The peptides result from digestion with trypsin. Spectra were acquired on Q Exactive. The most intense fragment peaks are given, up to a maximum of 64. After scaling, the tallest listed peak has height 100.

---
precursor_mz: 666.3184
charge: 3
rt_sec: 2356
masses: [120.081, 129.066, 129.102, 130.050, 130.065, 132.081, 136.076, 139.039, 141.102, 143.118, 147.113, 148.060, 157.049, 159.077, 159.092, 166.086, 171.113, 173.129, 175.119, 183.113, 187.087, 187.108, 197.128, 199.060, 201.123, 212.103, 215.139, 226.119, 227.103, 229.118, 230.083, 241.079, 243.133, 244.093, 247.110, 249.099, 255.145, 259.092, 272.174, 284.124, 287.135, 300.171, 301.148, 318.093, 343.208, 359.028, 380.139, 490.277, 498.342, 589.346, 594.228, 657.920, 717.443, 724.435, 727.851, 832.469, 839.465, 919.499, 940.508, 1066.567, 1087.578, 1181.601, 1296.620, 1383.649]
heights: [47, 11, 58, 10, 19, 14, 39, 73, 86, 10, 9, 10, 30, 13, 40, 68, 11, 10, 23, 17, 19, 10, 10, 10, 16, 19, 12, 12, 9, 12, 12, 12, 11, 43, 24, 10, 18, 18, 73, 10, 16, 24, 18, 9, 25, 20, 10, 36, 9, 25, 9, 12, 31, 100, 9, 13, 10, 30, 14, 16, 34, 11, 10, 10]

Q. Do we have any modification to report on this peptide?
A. No, none to report.

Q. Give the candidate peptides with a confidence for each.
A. {"IWAGDASDDFSDKVFAPR": "99%"}

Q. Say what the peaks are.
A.
y2	272.174
Imm-F	120.081
int(AGD)	244.093
Imm-W	159.092
y4	490.277
y6	717.443
y8	919.499
y3	343.208
y5	589.346
b2	300.171
y1	175.119
y2-NH3	255.145
y9	1066.567
y7	832.469
y10	1181.601
y11	1296.620
y12	1383.649
y13(2+)	727.851
int(SDD)	318.093